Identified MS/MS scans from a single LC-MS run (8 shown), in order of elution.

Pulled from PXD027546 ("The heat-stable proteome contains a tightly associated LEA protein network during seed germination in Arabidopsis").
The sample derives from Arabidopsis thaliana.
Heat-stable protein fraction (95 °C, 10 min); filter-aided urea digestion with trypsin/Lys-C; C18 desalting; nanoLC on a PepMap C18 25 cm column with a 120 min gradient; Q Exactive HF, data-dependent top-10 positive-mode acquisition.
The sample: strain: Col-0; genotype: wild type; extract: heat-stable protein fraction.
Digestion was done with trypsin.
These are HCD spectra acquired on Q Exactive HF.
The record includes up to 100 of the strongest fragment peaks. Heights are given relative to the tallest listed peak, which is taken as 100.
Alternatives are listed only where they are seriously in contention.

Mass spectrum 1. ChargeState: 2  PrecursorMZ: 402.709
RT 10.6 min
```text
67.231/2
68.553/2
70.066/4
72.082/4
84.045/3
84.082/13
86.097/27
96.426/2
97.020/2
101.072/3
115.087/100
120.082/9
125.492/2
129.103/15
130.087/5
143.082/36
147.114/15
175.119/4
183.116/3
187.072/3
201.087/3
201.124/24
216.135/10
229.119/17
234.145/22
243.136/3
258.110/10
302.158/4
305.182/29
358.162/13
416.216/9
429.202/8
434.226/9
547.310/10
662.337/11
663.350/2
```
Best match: AADLEASK (0.99)
Chemical formula: C33H57N9O14; Bonds covered: 6 of 7; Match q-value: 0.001; Protein match: (thale cress) hypothetical protein (At2g44310, A0A178VQV6); Species: Arabidopsis thaliana; Residues whose order the peaks leave open: none
Annotation: 84.045 imm. E-H2O; 84.082 imm. K-NH3; 86.097 imm. L/I; 115.087 a2; 129.103 y1-H2O; 130.087 y1-NH3; 143.082 b2; 147.114 y1; 187.072 internal AD; 201.087 internal EA; 201.124 internal DL-CO; 216.135 y2-H2O; 229.119 internal DL; 234.145 y2; 243.136 internal LE; 258.110 b3; 305.182 y3; 358.162 internal DLE; 416.216 y4-H2O; 429.202 internal ADLE; 434.226 y4; 547.310 y5; 662.337 y6

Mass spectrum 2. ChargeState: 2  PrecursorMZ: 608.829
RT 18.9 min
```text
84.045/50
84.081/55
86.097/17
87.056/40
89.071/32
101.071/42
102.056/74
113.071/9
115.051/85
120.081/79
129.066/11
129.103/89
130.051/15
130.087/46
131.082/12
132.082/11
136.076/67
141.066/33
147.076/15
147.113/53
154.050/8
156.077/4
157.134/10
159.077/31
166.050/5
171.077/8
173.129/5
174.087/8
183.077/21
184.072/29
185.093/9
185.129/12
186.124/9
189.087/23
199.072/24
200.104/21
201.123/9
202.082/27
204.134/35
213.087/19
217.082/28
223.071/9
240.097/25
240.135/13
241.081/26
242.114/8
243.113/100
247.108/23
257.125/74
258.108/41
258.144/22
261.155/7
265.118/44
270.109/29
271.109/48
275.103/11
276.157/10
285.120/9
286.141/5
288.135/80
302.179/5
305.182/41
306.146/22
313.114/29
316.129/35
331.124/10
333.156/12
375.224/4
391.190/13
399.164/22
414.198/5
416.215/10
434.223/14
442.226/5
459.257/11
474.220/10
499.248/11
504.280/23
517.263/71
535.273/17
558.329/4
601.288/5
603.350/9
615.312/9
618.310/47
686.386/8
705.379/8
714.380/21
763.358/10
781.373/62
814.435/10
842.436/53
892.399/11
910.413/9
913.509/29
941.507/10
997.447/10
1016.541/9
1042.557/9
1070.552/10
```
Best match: VTEREVQVEK (0.90)
Chemical formula: C51H89N15O19; Bonds covered: 6 of 9; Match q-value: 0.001; Residues whose order the peaks leave open: V1-T2, E3-E5
Annotation: 84.045 imm. E-H2O; 84.081 imm. K-NH3; 101.071 imm. Q; 102.056 imm. E; 129.103 y1-H2O; 130.087 y1-NH3; 147.113 y1; 173.129 a2; 201.123 b2; 258.144 y2-H2O; 276.157 y2; 375.224 y3; 615.312 b5; 686.386 a6; 714.380 b6; 842.436 b7; 913.509 a8; 941.507 b8; 1016.541 y8; 1042.557 a9; 1070.552 b9

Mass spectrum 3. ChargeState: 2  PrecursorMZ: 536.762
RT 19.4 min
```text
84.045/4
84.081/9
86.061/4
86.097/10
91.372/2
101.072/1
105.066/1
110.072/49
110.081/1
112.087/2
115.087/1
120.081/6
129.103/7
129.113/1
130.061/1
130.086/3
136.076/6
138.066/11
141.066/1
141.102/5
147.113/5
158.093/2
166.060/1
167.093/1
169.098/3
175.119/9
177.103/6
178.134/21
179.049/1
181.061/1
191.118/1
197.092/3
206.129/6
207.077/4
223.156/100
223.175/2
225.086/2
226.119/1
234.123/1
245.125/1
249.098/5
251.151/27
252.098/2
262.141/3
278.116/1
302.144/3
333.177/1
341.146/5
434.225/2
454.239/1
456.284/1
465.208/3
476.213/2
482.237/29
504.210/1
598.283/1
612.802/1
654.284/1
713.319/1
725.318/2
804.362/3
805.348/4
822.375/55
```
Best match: HIPAGDYGSR (0.99)
Chemical formula: C46H69N15O15; Bonds covered: 5 of 9; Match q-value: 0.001; Residues whose order the peaks leave open: H1-I2, G5-D6, Y7-S9
Annotation: 86.097 imm. L/I; 110.072 imm. H; 112.087 imm. R-NH3; 129.113 imm. R; 136.076 imm. Y; 141.102 internal PA-CO; 158.093 y1-NH3; 169.098 internal PA; 175.119 y1; 223.156 a2; 226.119 internal PAG; 245.125 y2-NH3; 251.151 b2; 302.144 y3-NH3; 341.146 internal PAGD; 465.208 y4-NH3; 482.237 y4; 504.210 internal PAGDY; 654.284 y6; 725.318 y7; 804.362 y8-H2O; 805.348 y8-NH3; 822.375 y8

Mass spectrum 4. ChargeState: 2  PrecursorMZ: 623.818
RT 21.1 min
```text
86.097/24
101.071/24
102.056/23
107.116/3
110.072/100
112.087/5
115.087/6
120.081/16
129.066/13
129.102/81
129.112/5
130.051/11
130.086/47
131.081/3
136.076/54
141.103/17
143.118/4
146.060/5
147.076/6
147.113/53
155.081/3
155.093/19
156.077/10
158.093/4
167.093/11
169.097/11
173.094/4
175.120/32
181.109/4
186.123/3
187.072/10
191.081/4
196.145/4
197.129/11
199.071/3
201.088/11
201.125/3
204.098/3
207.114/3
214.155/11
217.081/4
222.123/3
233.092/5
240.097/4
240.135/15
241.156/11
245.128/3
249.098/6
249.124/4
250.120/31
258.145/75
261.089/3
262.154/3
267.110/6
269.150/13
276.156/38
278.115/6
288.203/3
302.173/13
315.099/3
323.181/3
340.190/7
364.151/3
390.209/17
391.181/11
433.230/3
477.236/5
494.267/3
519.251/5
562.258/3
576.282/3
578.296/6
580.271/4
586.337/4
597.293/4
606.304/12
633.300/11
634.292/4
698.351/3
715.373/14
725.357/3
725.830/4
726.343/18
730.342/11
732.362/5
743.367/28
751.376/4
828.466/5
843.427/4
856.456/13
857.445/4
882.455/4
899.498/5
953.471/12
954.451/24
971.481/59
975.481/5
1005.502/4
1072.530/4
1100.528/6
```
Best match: QLSREELDEK (0.99)
Chemical formula: C51H87N15O21; Bonds covered: 6 of 9; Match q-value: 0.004; Residues whose order the peaks leave open: Q1-L2, S3-E5
Annotation: 86.097 imm. L/I; 101.071 a1; 102.056 imm. E; 112.087 imm. R-NH3; 129.102 y1-H2O; 129.112 imm. R; 130.086 y1-NH3; 147.113 y1; 214.155 a2; 258.145 y2-H2O; 276.156 y2; 391.181 y3; 477.236 b8-H2O^2; 597.293 b5-NH3; 633.300 y5; 715.373 a6; 725.357 b6-H2O; 726.343 b6-NH3; 743.367 b6; 856.456 b7; 953.471 b8-H2O; 954.451 b8-NH3; 971.481 b8; 1005.502 y8; 1072.530 a9; 1100.528 b9

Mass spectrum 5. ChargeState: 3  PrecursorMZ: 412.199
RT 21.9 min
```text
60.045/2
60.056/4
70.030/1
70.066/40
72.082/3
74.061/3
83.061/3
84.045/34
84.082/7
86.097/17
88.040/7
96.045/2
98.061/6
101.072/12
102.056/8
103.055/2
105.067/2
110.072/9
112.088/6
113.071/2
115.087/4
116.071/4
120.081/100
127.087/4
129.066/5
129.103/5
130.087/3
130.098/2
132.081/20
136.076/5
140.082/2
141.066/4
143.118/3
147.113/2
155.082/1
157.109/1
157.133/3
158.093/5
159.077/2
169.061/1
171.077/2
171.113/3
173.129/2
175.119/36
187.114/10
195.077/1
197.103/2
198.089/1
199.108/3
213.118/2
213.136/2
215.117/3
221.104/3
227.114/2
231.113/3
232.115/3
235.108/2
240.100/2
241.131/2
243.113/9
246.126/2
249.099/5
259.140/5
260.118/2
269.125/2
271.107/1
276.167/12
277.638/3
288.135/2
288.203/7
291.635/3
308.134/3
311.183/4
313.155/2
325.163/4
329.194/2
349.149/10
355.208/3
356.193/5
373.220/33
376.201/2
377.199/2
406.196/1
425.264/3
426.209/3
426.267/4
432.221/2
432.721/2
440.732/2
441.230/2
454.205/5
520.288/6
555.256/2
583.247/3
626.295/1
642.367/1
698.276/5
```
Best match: QGREEDFPTR (0.90)
Chemical formula: C51H79N17O19; Bonds covered: 4 of 9; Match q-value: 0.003; Residues whose order the peaks leave open: Q1-D6
Annotation: 70.066 imm. P; 74.061 imm. T; 84.045 imm. E-H2O; 88.040 imm. D; 101.072 a1; 102.056 imm. E; 112.088 imm. R-NH3; 120.081 imm. F; 157.109 y1-H2O; 158.093 a2; 169.061 b2-NH3; 171.113 internal PT-CO; 175.119 y1; 187.114 y3^2; 199.108 internal PT; 227.114 b4-H2O^2; 259.140 y2-NH3; 276.167 y2; 291.635 b5-H2O^2; 325.163 b3-NH3; 349.149 b6-H2O^2; 355.208 y3-H2O; 356.193 y3-NH3; 373.220 y3; 406.196 parent-H2O^3; 454.205 b4-NH3; 520.288 y4; 583.247 b5-NH3; 698.276 b6-NH3

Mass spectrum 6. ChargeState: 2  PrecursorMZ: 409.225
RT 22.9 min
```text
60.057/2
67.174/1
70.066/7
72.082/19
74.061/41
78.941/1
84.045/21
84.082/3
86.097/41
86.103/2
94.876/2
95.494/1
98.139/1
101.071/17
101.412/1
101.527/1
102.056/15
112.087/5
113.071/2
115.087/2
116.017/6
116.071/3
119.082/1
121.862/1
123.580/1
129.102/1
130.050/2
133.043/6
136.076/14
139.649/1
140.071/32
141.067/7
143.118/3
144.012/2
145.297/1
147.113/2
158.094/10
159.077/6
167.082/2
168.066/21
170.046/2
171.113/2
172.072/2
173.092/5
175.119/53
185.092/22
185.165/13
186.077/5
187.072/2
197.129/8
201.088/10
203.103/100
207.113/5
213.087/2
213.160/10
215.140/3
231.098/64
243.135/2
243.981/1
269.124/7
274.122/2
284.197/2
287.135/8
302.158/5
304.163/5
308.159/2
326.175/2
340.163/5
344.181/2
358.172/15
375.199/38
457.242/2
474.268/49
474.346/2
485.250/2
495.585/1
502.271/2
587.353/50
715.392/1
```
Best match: TELVAER (0.95)
Chemical formula: C34H60N10O13; Bonds covered: 5 of 6; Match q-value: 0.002; Residues whose order the peaks leave open: T1-E2
Annotation: 72.082 imm. V; 74.061 a1; 84.045 imm. E-H2O; 86.097 imm. L/I; 102.056 imm. E; 112.087 imm. R-NH3; 143.118 internal VA-CO; 158.094 y1-NH3; 171.113 internal VA; 173.092 internal AE-CO; 175.119 y1; 185.165 internal LV-CO; 201.088 internal AE; 203.103 a2; 213.087 b2-H2O; 213.160 internal LV; 215.140 internal EL-CO; 231.098 b2; 243.135 internal EL; 284.197 internal LVA; 287.135 y2-NH3; 304.163 y2; 326.175 b3-H2O; 344.181 b3; 358.172 y3-NH3; 375.199 y3; 457.242 y4-NH3; 474.268 y4; 587.353 y5

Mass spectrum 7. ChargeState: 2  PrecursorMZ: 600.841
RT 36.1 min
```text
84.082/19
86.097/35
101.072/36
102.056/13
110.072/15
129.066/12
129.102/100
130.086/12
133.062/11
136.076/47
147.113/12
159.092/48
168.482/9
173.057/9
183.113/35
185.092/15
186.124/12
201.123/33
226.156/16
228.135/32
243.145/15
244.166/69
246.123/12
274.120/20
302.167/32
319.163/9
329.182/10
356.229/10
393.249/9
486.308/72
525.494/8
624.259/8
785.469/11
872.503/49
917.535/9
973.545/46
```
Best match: GAVTSWLGGKPK (0.99)
Chemical formula: C55H89N15O15; Bonds covered: 7 of 11; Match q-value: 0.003; Residues whose order the peaks leave open: G1-A2, W6-L7, G8-K10
Annotation: 84.082 imm. K-NH3; 86.097 imm. L/I; 101.072 a2; 129.066 b2; 129.102 y1-H2O; 130.086 y1-NH3; 147.113 y1; 159.092 imm. W; 183.113 internal VT-H2O; 186.124 internal GK; 201.123 internal VT; 226.156 y2-H2O; 228.135 b3; 243.145 internal GGK; 244.166 y2; 246.123 internal SW-CO; 274.120 internal SW; 329.182 b4; 356.229 internal LGGK; 486.308 y5; 785.469 y7; 872.503 y8; 973.545 y9

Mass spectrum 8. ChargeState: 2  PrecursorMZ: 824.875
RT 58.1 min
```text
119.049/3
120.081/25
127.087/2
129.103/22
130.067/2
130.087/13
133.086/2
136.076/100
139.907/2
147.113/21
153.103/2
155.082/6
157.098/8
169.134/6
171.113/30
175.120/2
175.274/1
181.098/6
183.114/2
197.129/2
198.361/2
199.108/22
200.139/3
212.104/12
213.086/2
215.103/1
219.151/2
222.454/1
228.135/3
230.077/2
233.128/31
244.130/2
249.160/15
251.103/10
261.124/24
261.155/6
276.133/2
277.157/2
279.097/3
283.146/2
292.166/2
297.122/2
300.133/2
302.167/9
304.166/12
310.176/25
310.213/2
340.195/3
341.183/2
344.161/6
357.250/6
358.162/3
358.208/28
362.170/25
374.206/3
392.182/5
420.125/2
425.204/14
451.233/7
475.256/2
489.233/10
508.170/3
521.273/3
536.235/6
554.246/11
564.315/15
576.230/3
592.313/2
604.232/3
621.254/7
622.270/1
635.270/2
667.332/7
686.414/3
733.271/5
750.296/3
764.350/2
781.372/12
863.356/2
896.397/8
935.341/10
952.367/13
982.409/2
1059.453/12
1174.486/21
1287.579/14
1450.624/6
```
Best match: TPYLDYDNLEDYK (0.99)
Chemical formula: C75H105N15O27; Bonds covered: 11 of 12; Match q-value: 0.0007; Protein match: At2g23110 (At2g23110, O64820); Species: Arabidopsis thaliana; Residues whose order the peaks leave open: T1-P2
Annotation: 129.103 y1-H2O; 130.087 y1-NH3; 136.076 imm. Y; 147.113 y1; 171.113 a2; 181.098 b2-H2O; 199.108 b2; 200.139 internal NL-CO; 228.135 internal NL; 230.077 internal DN; 233.128 internal PY-CO; 249.160 internal YL-CO; 251.103 internal DY-CO; 261.124 internal PY; 277.157 internal YL; 279.097 internal DY; 292.166 y2-H2O; 310.176 y2; 344.161 b3-H2O; 358.162 internal LED; 362.170 b3; 374.206 internal PYL; 392.182 internal YLD; 425.204 y3; 475.256 b4; 489.233 internal PYLD; 508.170 internal DYDN; 536.235 y4-H2O; 554.246 y4; 667.332 y5; 764.350 y6-NH3; 781.372 y6; 896.397 y7; 982.409 b8; 1059.453 y8; 1174.486 y9; 1287.579 y10; 1450.624 y11